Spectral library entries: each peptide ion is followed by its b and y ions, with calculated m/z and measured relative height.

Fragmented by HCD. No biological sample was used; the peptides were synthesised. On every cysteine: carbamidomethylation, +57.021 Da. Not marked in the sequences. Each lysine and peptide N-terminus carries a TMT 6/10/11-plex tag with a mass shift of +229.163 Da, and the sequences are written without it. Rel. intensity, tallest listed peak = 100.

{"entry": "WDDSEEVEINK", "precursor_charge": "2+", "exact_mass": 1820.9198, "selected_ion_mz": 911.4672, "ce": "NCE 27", "ms2": [
  {"mz": 1406.685, "intensity": 13, "ann": "y10+"},
  {"mz": 1332.616, "intensity": 16, "ann": "b9+"},
  {"mz": 1291.658, "intensity": 18, "ann": "y9+"},
  {"mz": 1219.532, "intensity": 24, "ann": "b8+"},
  {"mz": 1176.631, "intensity": 55, "ann": "y8+"},
  {"mz": 1090.489, "intensity": 12, "ann": "b7+"},
  {"mz": 1089.599, "intensity": 7, "ann": "y7+"},
  {"mz": 991.421, "intensity": 23, "ann": "b6+"},
  {"mz": 960.556, "intensity": 15, "ann": "y6+"},
  {"mz": 862.378, "intensity": 15, "ann": "b5+"},
  {"mz": 831.514, "intensity": 27, "ann": "y5+"},
  {"mz": 733.335, "intensity": 7, "ann": "b4+"},
  {"mz": 732.445, "intensity": 28, "ann": "y4+"},
  {"mz": 646.303, "intensity": 100, "ann": "b3+"},
  {"mz": 603.403, "intensity": 34, "ann": "y3+"},
  {"mz": 531.276, "intensity": 46, "ann": "b2+"},
  {"mz": 490.319, "intensity": 33, "ann": "y2+"},
  {"mz": 416.250, "intensity": 23, "ann": "b1+"},
  {"mz": 376.276, "intensity": 54, "ann": "y1+"}
]}

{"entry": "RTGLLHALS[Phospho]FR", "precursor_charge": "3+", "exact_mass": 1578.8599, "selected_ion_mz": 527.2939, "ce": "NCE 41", "ms2": [
  {"mz": 770.509, "intensity": 17, "ann": "b5+"},
  {"mz": 657.424, "intensity": 20, "ann": "b4+"},
  {"mz": 546.348, "intensity": 2, "ann": "b8++"},
  {"mz": 544.340, "intensity": 8, "ann": "b3+"},
  {"mz": 489.806, "intensity": 22, "ann": "b7++"},
  {"mz": 454.287, "intensity": 59, "ann": "b6++"},
  {"mz": 386.271, "intensity": 13, "ann": "b1+"},
  {"mz": 385.758, "intensity": 20, "ann": "b5++"},
  {"mz": 329.216, "intensity": 14, "ann": "b4++"},
  {"mz": 322.187, "intensity": 24, "ann": "y2+"},
  {"mz": 272.674, "intensity": 14, "ann": "b3++"},
  {"mz": 245.096, "intensity": 2, "ann": "y3++"},
  {"mz": 244.163, "intensity": 2, "ann": "b2++"},
  {"mz": 193.639, "intensity": 5, "ann": "b1++"},
  {"mz": 175.119, "intensity": 100, "ann": "y1+"}
]}

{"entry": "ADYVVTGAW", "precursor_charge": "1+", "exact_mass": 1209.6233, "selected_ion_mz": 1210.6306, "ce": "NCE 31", "ms2": [
  {"mz": 1006.541, "intensity": 26, "ann": "b8+"},
  {"mz": 935.504, "intensity": 29, "ann": "b7+"},
  {"mz": 878.482, "intensity": 24, "ann": "b6+"},
  {"mz": 777.434, "intensity": 63, "ann": "b5+"},
  {"mz": 678.366, "intensity": 100, "ann": "b4+"},
  {"mz": 579.298, "intensity": 70, "ann": "b3+"},
  {"mz": 416.234, "intensity": 54, "ann": "b2+"},
  {"mz": 301.207, "intensity": 6, "ann": "b1+"},
  {"mz": 205.097, "intensity": 2, "ann": "y1+"}
]}

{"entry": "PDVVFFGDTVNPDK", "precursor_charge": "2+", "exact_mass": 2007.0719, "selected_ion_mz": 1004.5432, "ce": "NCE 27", "ms2": [
  {"mz": 1632.811, "intensity": 6, "ann": "b13+"},
  {"mz": 1566.837, "intensity": 5, "ann": "y12+"},
  {"mz": 1467.768, "intensity": 5, "ann": "y11+"},
  {"mz": 1420.731, "intensity": 9, "ann": "b11+"},
  {"mz": 1368.700, "intensity": 10, "ann": "y10+"},
  {"mz": 1306.688, "intensity": 5, "ann": "b10+"},
  {"mz": 1221.631, "intensity": 8, "ann": "y9+"},
  {"mz": 1207.620, "intensity": 3, "ann": "b9+"},
  {"mz": 1106.572, "intensity": 17, "ann": "b8+"},
  {"mz": 1074.563, "intensity": 13, "ann": "y8+"},
  {"mz": 1017.541, "intensity": 3, "ann": "y7+"},
  {"mz": 991.545, "intensity": 4, "ann": "b7+"},
  {"mz": 934.524, "intensity": 16, "ann": "b6+"},
  {"mz": 902.514, "intensity": 25, "ann": "y6+"},
  {"mz": 801.467, "intensity": 5, "ann": "y5+"},
  {"mz": 787.455, "intensity": 20, "ann": "b5+"},
  {"mz": 702.398, "intensity": 24, "ann": "y4+"},
  {"mz": 640.387, "intensity": 38, "ann": "b4+"},
  {"mz": 588.355, "intensity": 50, "ann": "y3+"},
  {"mz": 541.318, "intensity": 29, "ann": "b3+"},
  {"mz": 491.303, "intensity": 2, "ann": "y2+"},
  {"mz": 442.250, "intensity": 59, "ann": "b2+"},
  {"mz": 376.276, "intensity": 100, "ann": "y1+"}
]}

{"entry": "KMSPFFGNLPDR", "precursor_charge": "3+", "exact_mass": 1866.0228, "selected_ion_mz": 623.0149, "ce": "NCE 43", "ms2": [
  {"mz": 1280.609, "intensity": 2, "ann": "y11+"},
  {"mz": 1149.569, "intensity": 5, "ann": "y10+"},
  {"mz": 1062.537, "intensity": 11, "ann": "y9+"},
  {"mz": 1049.622, "intensity": 3, "ann": "b5+"},
  {"mz": 965.484, "intensity": 6, "ann": "y8+"},
  {"mz": 846.963, "intensity": 2, "ann": "b11++"},
  {"mz": 818.416, "intensity": 16, "ann": "y7+"},
  {"mz": 805.501, "intensity": 5, "ann": "b3+"},
  {"mz": 740.923, "intensity": 3, "ann": "b9++"},
  {"mz": 718.469, "intensity": 6, "ann": "b2+"},
  {"mz": 684.381, "intensity": 15, "ann": "b8++"},
  {"mz": 671.347, "intensity": 20, "ann": "y6+"},
  {"mz": 627.359, "intensity": 22, "ann": "b7++"},
  {"mz": 614.326, "intensity": 6, "ann": "y5+"},
  {"mz": 598.849, "intensity": 11, "ann": "b6++"},
  {"mz": 587.428, "intensity": 14, "ann": "b1+"},
  {"mz": 525.315, "intensity": 32, "ann": "b5++"},
  {"mz": 500.283, "intensity": 8, "ann": "y4+"},
  {"mz": 451.780, "intensity": 4, "ann": "b4++"},
  {"mz": 403.254, "intensity": 49, "ann": "b3++"},
  {"mz": 387.199, "intensity": 27, "ann": "y3+"},
  {"mz": 359.738, "intensity": 24, "ann": "b2++"},
  {"mz": 294.218, "intensity": 33, "ann": "b1++"},
  {"mz": 290.146, "intensity": 2, "ann": "y2+"},
  {"mz": 175.119, "intensity": 100, "ann": "y1+"}
]}

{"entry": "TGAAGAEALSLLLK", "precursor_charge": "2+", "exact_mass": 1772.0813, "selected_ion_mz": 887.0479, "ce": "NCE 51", "ms2": [
  {"mz": 1058.568, "intensity": 5, "ann": "b10+"},
  {"mz": 971.536, "intensity": 10, "ann": "b9+"},
  {"mz": 858.452, "intensity": 40, "ann": "b8+"},
  {"mz": 802.560, "intensity": 2, "ann": "y5+"},
  {"mz": 787.415, "intensity": 81, "ann": "b7+"},
  {"mz": 715.528, "intensity": 2, "ann": "y4+"},
  {"mz": 658.372, "intensity": 62, "ann": "b6+"},
  {"mz": 602.444, "intensity": 7, "ann": "y3+"},
  {"mz": 587.335, "intensity": 93, "ann": "b5+"},
  {"mz": 530.314, "intensity": 58, "ann": "b4+"},
  {"mz": 489.360, "intensity": 22, "ann": "y2+"},
  {"mz": 459.276, "intensity": 100, "ann": "b3+"},
  {"mz": 388.239, "intensity": 92, "ann": "b2+"},
  {"mz": 376.276, "intensity": 58, "ann": "y1+"},
  {"mz": 331.218, "intensity": 60, "ann": "b1+"}
]}

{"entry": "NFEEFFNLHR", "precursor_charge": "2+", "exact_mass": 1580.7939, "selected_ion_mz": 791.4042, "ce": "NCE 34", "ms2": [
  {"mz": 1407.689, "intensity": 15, "ann": "b9+"},
  {"mz": 1270.631, "intensity": 27, "ann": "b8+"},
  {"mz": 1238.595, "intensity": 22, "ann": "y9+"},
  {"mz": 1157.547, "intensity": 41, "ann": "b7+"},
  {"mz": 1091.527, "intensity": 17, "ann": "y8+"},
  {"mz": 1043.504, "intensity": 18, "ann": "b6+"},
  {"mz": 962.484, "intensity": 21, "ann": "y7+"},
  {"mz": 896.435, "intensity": 29, "ann": "b5+"},
  {"mz": 833.442, "intensity": 28, "ann": "y6+"},
  {"mz": 749.367, "intensity": 45, "ann": "b4+"},
  {"mz": 704.348, "intensity": 12, "ann": "b9++"},
  {"mz": 686.373, "intensity": 10, "ann": "y5+"},
  {"mz": 620.324, "intensity": 30, "ann": "b3+"},
  {"mz": 539.305, "intensity": 8, "ann": "y4+"},
  {"mz": 491.282, "intensity": 18, "ann": "b2+"},
  {"mz": 425.262, "intensity": 10, "ann": "y3+"},
  {"mz": 344.213, "intensity": 48, "ann": "b1+"},
  {"mz": 312.178, "intensity": 19, "ann": "y2+"},
  {"mz": 175.119, "intensity": 100, "ann": "y1+"}
]}